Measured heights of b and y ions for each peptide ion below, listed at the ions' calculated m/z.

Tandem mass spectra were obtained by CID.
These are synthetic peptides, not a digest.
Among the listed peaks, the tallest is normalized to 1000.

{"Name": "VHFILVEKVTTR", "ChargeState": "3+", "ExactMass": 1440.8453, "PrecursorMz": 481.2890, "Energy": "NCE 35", "ms2": [[175.119, 5, "y1+"], [189.111, 1, "y3++"], [237.135, 147, "b2+"], [249.147, 1, "b4++"], [276.167, 3, "y2+"], [302.692, 13, "y5++"], [305.689, 1, "b5++"], [355.223, 2, "b6++"], [367.214, 10, "y6++"], [377.214, 40, "y3+"], [384.203, 29, "b3+"], [416.748, 17, "y7++"], [419.745, 3, "b7++"], [473.290, 41, "y8++"], [476.283, 62, "y4+"], [483.792, 2, "b8++"], [497.287, 6, "b4+"], [529.832, 72, "y9++"], [533.326, 13, "b9++"], [583.850, 4, "b10++"], [603.366, 1000, "y10++"], [610.371, 19, "b5+"], [634.374, 4, "b11++"], [671.896, 46, "y11++"], [709.440, 25, "b6+"], [733.420, 22, "y6+"], [832.489, 12, "y7+"], [838.482, 23, "b7+"], [945.573, 12, "y8+"], [966.577, 4, "b8+"], [1058.657, 1, "y9+"], [1065.646, 1, "b9+"]]}

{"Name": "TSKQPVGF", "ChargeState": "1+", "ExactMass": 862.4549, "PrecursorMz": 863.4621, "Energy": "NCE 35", "ms2": [[317.182, 81, "b3+"], [322.176, 26, "y3+"], [419.229, 446, "y4+"], [445.241, 1000, "b4+"], [542.293, 25, "b5+"], [547.287, 208, "y5+"], [641.362, 319, "b6+"], [675.382, 234, "y6+"], [698.383, 206, "b7+"], [762.414, 21, "y7+"]]}

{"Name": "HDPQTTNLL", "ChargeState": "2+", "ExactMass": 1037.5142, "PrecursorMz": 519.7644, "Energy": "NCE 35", "ms2": [[245.186, 29, "y2+"], [253.093, 12, "b2+"], [290.130, 2, "b5++"], [340.654, 2, "b6++"], [350.146, 1, "b3+"], [359.229, 35, "y3+"], [397.675, 60, "b7++"], [454.217, 1000, "b8++"], [460.277, 36, "y4+"], [478.204, 47, "b4+"], [561.324, 32, "y5+"], [579.252, 54, "b5+"], [680.300, 48, "b6+"], [689.383, 2, "y6+"], [786.436, 3, "y7+"], [794.343, 137, "b7+"], [901.463, 1, "y8+"], [907.427, 72, "b8+"]]}

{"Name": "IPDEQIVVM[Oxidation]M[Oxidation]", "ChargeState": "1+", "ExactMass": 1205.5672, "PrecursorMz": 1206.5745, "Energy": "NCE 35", "ms2": [[412.157, 43, "y3+"], [455.214, 21, "b4+"], [511.225, 55, "y4+"], [583.272, 359, "b5+"], [624.310, 52, "y5+"], [696.356, 369, "b6+"], [752.368, 37, "y6+"], [795.425, 747, "b7+"], [881.411, 28, "y7+"], [894.493, 1000, "b8+"], [996.438, 25, "y8+"], [1041.529, 557, "b9+"], [1093.490, 80, "y9+"]]}

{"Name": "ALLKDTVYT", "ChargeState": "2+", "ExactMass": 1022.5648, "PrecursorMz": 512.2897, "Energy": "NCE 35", "ms2": [[185.128, 80, "b2+"], [283.129, 540, "y2+"], [298.213, 44, "b3+"], [371.229, 8, "b7++"], [382.197, 22, "y3+"], [420.229, 14, "y7++"], [426.307, 31, "b4+"], [452.761, 444, "b8++"], [476.771, 13, "y8++"], [483.245, 4, "y4+"], [541.334, 9, "b5+"], [598.272, 18, "y5+"], [642.382, 62, "b6+"], [726.367, 94, "y6+"], [741.451, 1000, "b7+"], [839.451, 324, "y7+"], [904.514, 835, "b8+"], [952.535, 2, "y8+"]]}

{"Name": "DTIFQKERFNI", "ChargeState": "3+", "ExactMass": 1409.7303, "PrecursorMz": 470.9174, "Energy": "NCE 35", "ms2": [[132.102, 1, "y1+"], [217.082, 160, "b2+"], [246.145, 8, "y2+"], [275.161, 1, "y4++"], [330.166, 40, "b3+"], [367.198, 4, "b6++"], [393.213, 58, "y3+"], [403.730, 47, "y6++"], [431.719, 10, "b7++"], [477.234, 7, "b4+"], [509.769, 25, "b8++"], [541.293, 690, "y8++"], [549.314, 19, "y4+"], [583.304, 50, "b9++"], [597.835, 1000, "y9++"], [605.293, 14, "b5+"], [648.359, 19, "y10++"], [678.357, 19, "y5+"], [733.388, 1, "b6+"], [806.452, 4, "y6+"], [862.430, 1, "b7+"], [934.510, 1, "y7+"]]}

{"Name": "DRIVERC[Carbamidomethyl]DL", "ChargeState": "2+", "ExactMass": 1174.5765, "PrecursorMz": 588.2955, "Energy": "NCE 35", "ms2": [[247.129, 6, "y2+"], [272.135, 38, "b2+"], [282.134, 1, "y4++"], [307.169, 2, "b5++"], [346.655, 1, "y5++"], [385.219, 52, "b3+"], [396.189, 1, "y6++"], [407.159, 17, "y3+"], [452.731, 1, "y7++"], [465.235, 196, "b7++"], [484.288, 52, "b4+"], [522.748, 1000, "b8++"], [530.782, 946, "y8++"], [563.261, 91, "y4+"], [613.330, 94, "b5+"], [692.303, 43, "y5+"], [769.432, 7, "b6+"], [791.372, 79, "y6+"], [904.456, 78, "y7+"], [929.462, 1, "b7+"], [1044.489, 1, "b8+"]]}

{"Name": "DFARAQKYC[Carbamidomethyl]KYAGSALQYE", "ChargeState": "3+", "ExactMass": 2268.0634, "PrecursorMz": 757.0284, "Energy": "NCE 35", "ms2": [[263.103, 3, "b2+"], [281.143, 1, "b5++"], [311.124, 108, "y2+"], [334.140, 2, "b3+"], [345.172, 2, "b6++"], [409.219, 2, "b7++"], [439.182, 15, "y3+"], [490.241, 13, "b4+"], [552.266, 7, "y4+"], [561.278, 13, "b5+"], [565.280, 3, "y10++"], [570.766, 9, "b9++"], [623.304, 8, "y5+"], [634.814, 31, "b10++"], [645.295, 11, "y11++"], [689.337, 32, "b6+"], [716.346, 32, "b11++"], [726.827, 11, "y12++"], [751.864, 1, "b12++"], [767.357, 5, "y7+"], [780.375, 25, "b13++"], [790.874, 4, "y13++"], [817.432, 21, "b7+"], [823.891, 49, "b14++"], [838.394, 15, "y8+"], [859.409, 117, "b15++"], [890.422, 5, "y15++"], [915.951, 347, "b16++"], [979.981, 1000, "b17++"], [980.495, 1000, "b8+"], [1001.457, 7, "y9+"], [1003.991, 11, "y17++"], [1061.512, 105, "b18++"], [1077.526, 2, "y18++"], [1129.552, 5, "y10+"], [1140.526, 3, "b9+"], [1268.620, 3, "b10+"], [1289.583, 1, "y11+"], [1431.684, 2, "b11+"], [1452.646, 1, "y12+"], [1502.721, 1, "b12+"], [1559.742, 1, "b13+"], [1717.812, 1, "b15+"]]}

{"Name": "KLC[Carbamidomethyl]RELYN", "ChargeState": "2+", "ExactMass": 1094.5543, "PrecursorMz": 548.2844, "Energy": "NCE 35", "ms2": [[242.186, 48, "b2+"], [296.124, 146, "y2+"], [344.184, 30, "b5++"], [347.680, 9, "y5++"], [400.726, 219, "b6++"], [402.217, 34, "b3+"], [409.208, 33, "y3+"], [427.695, 34, "y6++"], [482.258, 1000, "b7++"], [484.237, 37, "y7++"], [538.251, 8, "y4+"], [558.318, 71, "b4+"], [687.361, 139, "b5+"], [694.352, 82, "y5+"], [800.445, 367, "b6+"], [854.383, 494, "y6+"], [963.508, 164, "b7+"], [967.467, 551, "y7+"]]}

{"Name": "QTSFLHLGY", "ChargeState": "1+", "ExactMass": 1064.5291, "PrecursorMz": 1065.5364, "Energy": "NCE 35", "ms2": [[317.146, 2, "b3+"], [352.187, 43, "y3+"], [464.214, 6, "b4+"], [489.246, 359, "y4+"], [577.298, 26, "b5+"], [602.330, 87, "y5+"], [714.357, 321, "b6+"], [749.398, 62, "y6+"], [827.441, 1000, "b7+"], [836.430, 117, "y7+"], [884.462, 505, "b8+"], [937.478, 29, "y8+"]]}

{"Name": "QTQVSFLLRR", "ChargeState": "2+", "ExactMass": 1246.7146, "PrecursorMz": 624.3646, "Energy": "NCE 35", "ms2": [[175.119, 91, "y1+"], [230.114, 65, "b2+"], [331.220, 33, "y2+"], [358.172, 59, "b3+"], [444.304, 74, "y3+"], [445.782, 98, "y7++"], [457.241, 55, "b4+"], [509.811, 276, "y8++"], [537.309, 155, "b9++"], [544.273, 15, "b5+"], [557.388, 209, "y4+"], [560.335, 226, "y9++"], [691.341, 21, "b6+"], [704.457, 96, "y5+"], [791.489, 216, "y6+"], [804.425, 75, "b7+"], [890.557, 156, "y7+"], [917.509, 79, "b8+"], [1018.616, 57, "y8+"], [1073.610, 1000, "b9+"], [1119.663, 19, "y9+"]]}

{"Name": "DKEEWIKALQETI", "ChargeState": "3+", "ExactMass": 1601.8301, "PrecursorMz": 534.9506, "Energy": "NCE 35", "ms2": [[187.090, 19, "b3++"], [233.150, 164, "y2+"], [244.129, 21, "b2+"], [251.611, 2, "b4++"], [344.650, 89, "b5++"], [362.192, 62, "y3+"], [373.172, 18, "b3+"], [401.737, 64, "y7++"], [458.279, 171, "y8++"], [500.759, 61, "b8++"], [502.214, 77, "b4+"], [551.319, 11, "y9++"], [557.301, 302, "b9++"], [603.335, 18, "y5+"], [615.840, 11, "y10++"], [674.372, 57, "y6+"], [680.361, 19, "y11++"], [685.851, 1000, "b11++"], [688.294, 119, "b5+"], [744.409, 10, "y12++"], [801.378, 408, "b6+"], [802.467, 202, "y7+"], [915.551, 3, "y8+"], [929.473, 13, "b7+"], [1000.510, 6, "b8+"], [1101.630, 1, "y9+"], [1113.594, 9, "b9+"], [1230.673, 1, "y10+"], [1241.652, 1, "b10+"], [1370.695, 1, "b11+"]]}

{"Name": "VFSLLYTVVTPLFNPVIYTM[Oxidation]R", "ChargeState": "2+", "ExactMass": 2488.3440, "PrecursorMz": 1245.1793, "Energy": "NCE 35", "ms2": [[423.202, 21, "y3+"], [447.260, 7, "b4+"], [560.344, 17, "b5+"], [586.265, 84, "y4+"], [635.337, 18, "y10++"], [699.349, 39, "y5+"], [723.408, 21, "b6+"], [734.387, 2, "y12++"], [798.418, 20, "y6+"], [824.455, 33, "b7+"], [833.455, 7, "y14++"], [895.471, 119, "y7+"], [923.524, 78, "b8+"], [965.511, 15, "y16++"], [1009.514, 140, "y8+"], [1022.053, 18, "y17++"], [1022.592, 93, "b9+"], [1078.595, 22, "y18++"], [1122.111, 10, "y19++"], [1123.640, 171, "b10+"], [1156.582, 84, "y9+"], [1195.645, 19, "y20++"], [1220.693, 15, "b11+"], [1269.666, 26, "y10+"], [1333.777, 43, "b12+"], [1366.719, 1000, "y11+"], [1467.766, 553, "y12+"], [1480.845, 53, "b13+"], [1566.835, 356, "y13+"], [1594.888, 38, "b14+"], [1665.903, 49, "y14+"], [1691.941, 7, "b15+"], [1766.951, 51, "y15+"], [1791.009, 32, "b16+"], [1904.093, 59, "b17+"], [1930.014, 31, "y16+"]]}